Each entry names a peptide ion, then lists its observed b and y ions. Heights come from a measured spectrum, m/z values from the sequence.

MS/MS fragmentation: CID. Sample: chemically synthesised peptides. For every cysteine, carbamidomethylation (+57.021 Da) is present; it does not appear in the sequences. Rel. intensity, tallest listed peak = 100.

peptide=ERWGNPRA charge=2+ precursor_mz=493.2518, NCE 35
229.130:6 = y4 2+
246.156:1 = y2
286.151:12 = b2
343.209:15 = y3
350.680:3 = y6 2+
370.677:3 = b6 2+
428.730:100 = y7 2+
448.728:63 = b7 2+
472.230:12 = b3
514.273:12 = y5
529.252:1 = b4
643.295:19 = b5
700.353:29 = y6

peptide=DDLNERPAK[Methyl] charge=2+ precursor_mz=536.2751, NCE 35
161.128:2 = y1
231.061:1 = b2
329.218:8 = y3
344.145:1 = b3
364.706:3 = y6 2+
421.248:100 = y7 2+
458.188:2 = b4
478.762:70 = y8 2+
485.319:15 = y4
587.231:3 = b5
614.362:4 = y5
728.405:7 = y6
743.332:6 = b6
841.489:1 = y7
911.422:7 = b8

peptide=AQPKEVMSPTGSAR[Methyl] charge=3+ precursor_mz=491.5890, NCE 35
189.135:1 = y1
200.103:25 = b2
253.140:1 = y5 2+
277.650:2 = b5 2+
301.666:45 = y6 2+
327.184:1 = b6 2+
345.182:22 = y7 2+
347.204:2 = y3
392.705:10 = b7 2+
404.225:10 = y4
410.703:5 = y8 2+
425.251:4 = b4
436.221:26 = b8 2+
460.237:7 = y9 2+
505.273:6 = y5
535.271:6 = b10 2+
554.293:2 = b5
563.782:2 = b11 2+
588.806:1 = y11 2+
602.326:18 = y6
607.298:2 = b12 2+
637.332:100 = y12 2+
642.816:2 = b13 2+
653.362:3 = b6
689.358:5 = y7
701.361:1 = y13 2+
784.402:14 = b7
871.434:24 = b8

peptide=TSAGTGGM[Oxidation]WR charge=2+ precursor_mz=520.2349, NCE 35
175.119:5 = y1
189.087:13 = b2
260.124:5 = b3
317.146:7 = b4
361.198:10 = y2
362.166:7 = y6 2+
390.677:3 = y7 2+
426.195:44 = y8 2+
469.711:10 = y9 2+
475.215:3 = b6
508.234:5 = y3
565.255:28 = y4
622.277:100 = y5
679.272:2 = b8
723.324:29 = y6
780.346:59 = y7
851.383:43 = y8
865.351:3 = b9

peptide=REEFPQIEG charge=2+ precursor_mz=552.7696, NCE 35
205.082:5 = y2
318.166:5 = y3
394.190:2 = b6 2+
415.194:2 = b3
450.732:20 = b7 2+
515.254:100 = b8 2+
543.277:26 = y5
562.262:16 = b4
787.373:12 = b6
900.457:28 = b7

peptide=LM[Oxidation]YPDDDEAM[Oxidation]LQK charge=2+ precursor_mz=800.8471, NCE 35
261.127:12 = b2
388.255:3 = y3
424.190:24 = b3
535.291:3 = y4
589.256:5 = y10 2+
606.328:6 = y5
636.270:3 = b5
670.787:66 = y11 2+
735.371:6 = y6
744.305:6 = y12 2+
751.297:7 = b6
850.398:11 = y7
866.324:3 = b7
965.424:7 = y8
995.366:2 = b8
1066.403:2 = b9
1080.451:5 = y9
1177.504:100 = y10
1213.439:4 = b10
1326.523:3 = b11
1340.568:50 = y11
1454.581:5 = b12

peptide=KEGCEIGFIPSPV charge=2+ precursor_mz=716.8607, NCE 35
215.139:16 = y2
302.171:2 = y3
399.224:40 = y4
512.308:16 = y5
604.240:2 = b5
609.795:2 = b11 2+
658.321:3 = b12 2+
774.345:1 = b7
829.482:2 = y8
921.413:22 = b8
1034.498:100 = b9
1131.550:2 = b10
1218.582:22 = b11

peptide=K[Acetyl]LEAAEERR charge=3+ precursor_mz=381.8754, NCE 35
142.602:4 = b2 2+
166.114:4 = y2 2+
175.119:2 = y1
230.635:18 = y3 2+
284.197:10 = b2
331.220:5 = y2
366.193:15 = y6 2+
413.239:3 = b3
430.715:100 = y7 2+
487.257:30 = y8 2+
684.356:3 = b6
813.399:1 = b7

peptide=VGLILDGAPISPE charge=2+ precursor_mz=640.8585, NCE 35
245.113:39 = y2
270.181:3 = b3
332.145:36 = y3
383.265:9 = b4
445.229:2 = y4
496.349:17 = b5
542.282:100 = y5
611.376:20 = b6
613.319:16 = y6
668.398:3 = b7
670.341:11 = y7
739.435:92 = b8
785.368:22 = y8
836.488:2 = b9
898.452:17 = y9
949.572:59 = b10
1011.536:3 = y10
1036.604:70 = b11
1133.656:5 = b12